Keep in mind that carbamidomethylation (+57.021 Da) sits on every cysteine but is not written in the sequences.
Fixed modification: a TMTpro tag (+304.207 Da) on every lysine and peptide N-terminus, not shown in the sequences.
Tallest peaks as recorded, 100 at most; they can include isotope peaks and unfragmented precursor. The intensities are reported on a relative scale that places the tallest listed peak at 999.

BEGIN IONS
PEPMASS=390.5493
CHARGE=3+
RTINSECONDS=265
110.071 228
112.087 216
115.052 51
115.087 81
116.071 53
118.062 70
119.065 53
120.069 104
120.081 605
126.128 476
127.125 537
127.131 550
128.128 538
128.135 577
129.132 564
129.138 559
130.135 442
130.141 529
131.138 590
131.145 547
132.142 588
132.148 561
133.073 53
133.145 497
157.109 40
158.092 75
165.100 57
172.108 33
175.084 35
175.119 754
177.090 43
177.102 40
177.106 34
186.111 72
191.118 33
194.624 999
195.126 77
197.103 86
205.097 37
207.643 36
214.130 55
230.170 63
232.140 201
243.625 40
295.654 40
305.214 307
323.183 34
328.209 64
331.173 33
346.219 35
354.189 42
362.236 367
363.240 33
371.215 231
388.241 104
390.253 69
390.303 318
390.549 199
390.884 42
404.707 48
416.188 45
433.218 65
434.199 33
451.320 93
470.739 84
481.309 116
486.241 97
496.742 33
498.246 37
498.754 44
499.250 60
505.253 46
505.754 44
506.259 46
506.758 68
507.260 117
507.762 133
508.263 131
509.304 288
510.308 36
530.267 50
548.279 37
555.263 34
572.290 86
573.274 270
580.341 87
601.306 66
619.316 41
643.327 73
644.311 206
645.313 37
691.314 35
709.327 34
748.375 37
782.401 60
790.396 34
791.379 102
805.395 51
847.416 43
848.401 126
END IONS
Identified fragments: y1 +R at 175.119, y3 +GR at 388.241, y3²⁺ at 194.624, y5²⁺ +SD at 295.654, y6²⁺ +A at 331.173, y7²⁺ +F at 404.707, b1 +G at 362.236, b2 +F at 509.304, b3 +A at 580.341, b5 +SD at 782.401, y1-H2O at 157.109, y1-NH3 at 158.092, y3-NH3 at 371.215, y3-NH3²⁺ at 186.111, y4-NH3 at 486.241, y4-NH3²⁺ at 243.625, y5-H2O at 572.290, y5-NH3 at 573.274, y6-H2O at 643.327, y6-NH3 at 644.311, y7-H2O at 790.396, y7-NH3 at 791.379, a2 at 481.309, precursor³⁺ at 390.549, internal GR at 214.130, internal SDGR at 416.188, imm R-NH3 at 112.087, imm F at 120.081, intact tag at 305.214, tag reporter at 126.128, tag reporter at 127.125, tag reporter at 127.131, tag reporter at 128.128, tag reporter at 128.135, tag reporter at 129.132, tag reporter at 129.138, tag reporter at 130.135, tag reporter at 130.141, tag reporter at 131.138, tag reporter at 131.145, tag reporter at 132.142, tag reporter at 132.148, tag reporter at 133.145, y3²⁺+i at 195.126, b1+i at 363.240, precursor³⁺+i at 390.884, b2+i at 510.308, y6-NH3+i at 645.313
Proposed sequence: GFASDGRR (0.99)
Calculated monoisotopic mass: 1168.6274 Da; Mass error: -1.1 ppm; Cleavages seen: 5 of 7; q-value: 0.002; Precursor neutral mass: 1168.626 Da; Order not shown by the fragments: S4-D5, G6-R7

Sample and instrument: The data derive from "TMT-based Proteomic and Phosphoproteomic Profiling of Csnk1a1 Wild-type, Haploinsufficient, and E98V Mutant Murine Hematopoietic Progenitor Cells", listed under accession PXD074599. The specimen is from Mus musculus. Conditions of this sample: material: hematopoietic progenitor cells; extract: total proteome; mixed genotypes: Csnk1a1 wild type, heterozygous floxed, haploinsufficient, E98V mutant; fraction: 28. The digest was prepared with trypsin. Note that the data were acquired on Orbitrap Exploris 480 with HCD fragmentation.